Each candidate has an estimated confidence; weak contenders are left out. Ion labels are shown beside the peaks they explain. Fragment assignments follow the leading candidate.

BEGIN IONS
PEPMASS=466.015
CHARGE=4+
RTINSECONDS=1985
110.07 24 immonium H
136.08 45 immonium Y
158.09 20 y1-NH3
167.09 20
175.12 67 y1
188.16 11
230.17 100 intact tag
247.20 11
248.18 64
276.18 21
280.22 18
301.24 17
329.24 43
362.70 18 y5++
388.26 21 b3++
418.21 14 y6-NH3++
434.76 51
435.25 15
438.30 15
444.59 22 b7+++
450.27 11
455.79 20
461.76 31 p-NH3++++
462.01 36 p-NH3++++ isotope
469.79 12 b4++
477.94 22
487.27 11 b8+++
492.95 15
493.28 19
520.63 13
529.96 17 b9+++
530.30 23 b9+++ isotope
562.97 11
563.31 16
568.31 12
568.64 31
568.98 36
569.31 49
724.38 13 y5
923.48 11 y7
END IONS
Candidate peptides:
* (tmt)-K(tmt)TSYAQH(cam)QQVR | 90%
Mods: a TMT 6/10/11-plex tag on the N-terminus, a TMT 6/10/11-plex tag on K1 and carbamidomethylation on H7
Formula: C75[13C]8H135N23[15N]2O23
Theoretical neutral mass: 1860.0372 Da
Backbone bonds with an ion: 7 of 10
Order not fixed by the main ion series: K1-S3, A5-Q6

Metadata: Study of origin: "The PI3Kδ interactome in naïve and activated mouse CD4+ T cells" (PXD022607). The sample was sourced from Mus musculus. The enzyme used for digestion was trypsin. Fragmentation by HCD; spectra measured on Q Exactive Plus.